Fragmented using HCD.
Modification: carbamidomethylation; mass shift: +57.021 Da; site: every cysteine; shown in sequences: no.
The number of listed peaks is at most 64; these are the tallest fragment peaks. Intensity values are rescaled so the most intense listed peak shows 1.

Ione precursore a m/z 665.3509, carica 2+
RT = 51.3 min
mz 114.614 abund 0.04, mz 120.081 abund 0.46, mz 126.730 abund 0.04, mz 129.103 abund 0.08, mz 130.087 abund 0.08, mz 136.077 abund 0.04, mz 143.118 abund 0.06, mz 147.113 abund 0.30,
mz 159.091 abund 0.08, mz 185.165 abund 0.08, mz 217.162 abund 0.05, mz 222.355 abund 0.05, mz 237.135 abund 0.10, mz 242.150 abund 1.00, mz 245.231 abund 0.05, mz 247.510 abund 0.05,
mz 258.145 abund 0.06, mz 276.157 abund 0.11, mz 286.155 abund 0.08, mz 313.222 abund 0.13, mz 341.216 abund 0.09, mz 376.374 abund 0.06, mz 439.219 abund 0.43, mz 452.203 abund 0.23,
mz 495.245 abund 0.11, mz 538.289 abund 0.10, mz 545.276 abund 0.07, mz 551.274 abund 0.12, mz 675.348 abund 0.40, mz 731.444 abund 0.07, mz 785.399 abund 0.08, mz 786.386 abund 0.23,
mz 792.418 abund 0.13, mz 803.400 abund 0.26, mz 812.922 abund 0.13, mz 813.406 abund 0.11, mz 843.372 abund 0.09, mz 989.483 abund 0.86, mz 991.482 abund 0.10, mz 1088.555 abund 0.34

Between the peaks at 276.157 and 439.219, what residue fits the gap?
The residue mass of tyrosine (Y) is 163.063, which matches the gap of 163.062.

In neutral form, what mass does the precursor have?
Neutral mass: 1328.687 Da; formula: (m/z − 1.00728) × 2.

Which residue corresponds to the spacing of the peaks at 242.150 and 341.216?
Difference 99.066, in line with valine (V) (residue mass 99.068).

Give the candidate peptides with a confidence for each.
{"AGIVWQHVYEK": 0.99}

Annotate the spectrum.
129.10 (y1-H2O), 130.09 (y1-NH3), 136.08 (Y immonium), 147.11 (y1), 159.09 (W immonium), 237.14 (int(HV)), 242.15 (b3), 258.15 (y2-H2O), 276.16 (y2), 286.16 (int(VW)), 313.22 (a4), 341.22 (b4), 439.22 (y3), 452.20 (int(WQH)), 495.25 (y7 2+), 538.29 (y4), 551.27 (int(VWQH)), 675.35 (y5), 785.40 (y6-H2O), 786.39 (y6-NH3), 792.42 (b7), 803.40 (y6), 989.48 (y7), 1088.56 (y8)

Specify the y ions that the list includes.
y1, y2, y3, y4, y5, y6, y7 and y8.

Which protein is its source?
RAC-alpha serine/threonine-protein kinase (AKT1, P31749), residues 409 to 419.

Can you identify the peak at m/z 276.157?
The annotation at m/z 276.157 is y2, which stands for the last 2 residues (EK), charge 1+.

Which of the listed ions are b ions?
b3, b4 and b7.